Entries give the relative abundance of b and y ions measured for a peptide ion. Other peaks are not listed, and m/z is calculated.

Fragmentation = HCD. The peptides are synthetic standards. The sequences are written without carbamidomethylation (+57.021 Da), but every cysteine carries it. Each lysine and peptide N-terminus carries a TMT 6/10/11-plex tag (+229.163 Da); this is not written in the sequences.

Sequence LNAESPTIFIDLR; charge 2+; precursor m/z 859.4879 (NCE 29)
ion 175.119: 12 [y_1+] / ion 288.203: 100 [y_2+] / ion 343.254: 18 [b_1+] / ion 457.297: 6 [b_2+] /
ion 528.334: 6 [b_3+] / ion 657.377: 18 [b_4+] / ion 744.409: 12 [b_5+] / ion 1055.593: 6 [b_8+] /
ion 1061.599: 6 [y_9+] / ion 1375.722: 6 [y_12+] / ion 1430.773: 29 [b_11+]

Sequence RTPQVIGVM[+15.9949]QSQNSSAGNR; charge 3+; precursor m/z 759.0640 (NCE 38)
ion 175.119: 22 [y_1+] / ion 193.639: 3 [b_1++] / ion 244.163: 2 [b_2++] / ion 289.162: 2 [y_2+] /
ion 292.690: 4 [b_3++] / ion 346.183: 19 [y_3+] / ion 356.719: 41 [b_4++] / ion 386.271: 8 [b_1+] /
ion 406.253: 44 [b_5++] / ion 417.220: 19 [y_4+] / ion 462.795: 42 [b_6++] / ion 487.319: 4 [b_2+] /
ion 491.306: 100 [b_7++] / ion 504.252: 21 [y_5+] / ion 540.840: 64 [b_8++] / ion 584.372: 3 [b_3+] /
ion 591.284: 32 [y_6+] / ion 614.358: 23 [b_9++] / ion 678.387: 11 [b_10++] / ion 705.327: 45 [y_7+] /
ion 712.430: 15 [b_4+] / ion 721.903: 4 [b_11++] / ion 785.932: 4 [b_12++] / ion 811.499: 28 [b_5+] /
ion 833.386: 33 [y_8+] / ion 920.418: 56 [y_9+] / ion 924.583: 15 [b_6+] / ion 981.604: 25 [b_7+] /
ion 1048.477: 29 [y_10+] / ion 1080.673: 11 [b_8+] / ion 1195.512: 6 [y_11+] / ion 1351.602: 4 [y_13+]

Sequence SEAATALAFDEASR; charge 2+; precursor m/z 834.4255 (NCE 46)
ion 175.119: 81 [y_1+] / ion 262.151: 15 [y_2+] / ion 317.202: 45 [b_1+] / ion 333.188: 49 [y_3+] /
ion 446.245: 87 [b_2+] / ion 462.231: 100 [y_4+] / ion 517.282: 65 [b_3+] / ion 577.258: 10 [y_5+] /
ion 588.319: 57 [b_4+] / ion 689.367: 64 [b_5+] / ion 724.326: 4 [y_6+] / ion 760.404: 76 [b_6+] /
ion 795.363: 7 [y_7+] / ion 873.488: 22 [b_7+] / ion 908.447: 3 [y_8+] / ion 944.525: 5 [b_8+] /
ion 979.484: 6 [y_9+] / ion 1222.606: 5 [y_12+]

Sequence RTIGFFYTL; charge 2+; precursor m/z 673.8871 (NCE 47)
ion 132.102: 62 [y_1+] / ion 233.150: 90 [y_2+] / ion 329.216: 100 [b_4++] / ion 386.271: 55 [b_1+] /
ion 402.750: 97 [b_5++] / ion 476.284: 27 [b_6++] / ion 487.319: 11 [b_2+] / ion 557.816: 5 [b_7++] /
ion 600.403: 10 [b_3+] / ion 657.424: 69 [b_4+] / ion 804.493: 72 [b_5+] / ion 951.561: 20 [b_6+] /
ion 1114.625: 2 [b_7+]

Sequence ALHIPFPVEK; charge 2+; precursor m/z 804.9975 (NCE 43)
ion 301.207: 87 [b_1+] / ion 376.276: 30 [y_1+] / ion 414.291: 100 [b_2+] / ion 505.318: 22 [y_2+] /
ion 551.350: 79 [b_3+] / ion 604.387: 5 [y_3+] / ion 664.434: 9 [b_4+] / ion 701.440: 44 [y_4+] /
ion 848.508: 7 [y_5+] / ion 945.561: 16 [y_6+] / ion 1058.645: 1 [y_7+]

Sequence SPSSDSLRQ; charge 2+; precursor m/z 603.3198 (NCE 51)
ion 147.076: 21 [y_1+] / ion 303.178: 10 [y_2+] / ion 317.202: 66 [b_1+] / ion 416.262: 4 [y_3+] /
ion 501.287: 19 [b_3+] / ion 503.294: 43 [y_4+] / ion 530.285: 3 [b_8++] / ion 588.319: 15 [b_4+] /
ion 618.321: 3 [y_5+] / ion 703.346: 100 [b_5+] / ion 705.353: 3 [y_6+] / ion 790.378: 22 [b_6+] /
ion 792.385: 7 [y_7+] / ion 889.437: 8 [y_8+] / ion 903.462: 5 [b_7+]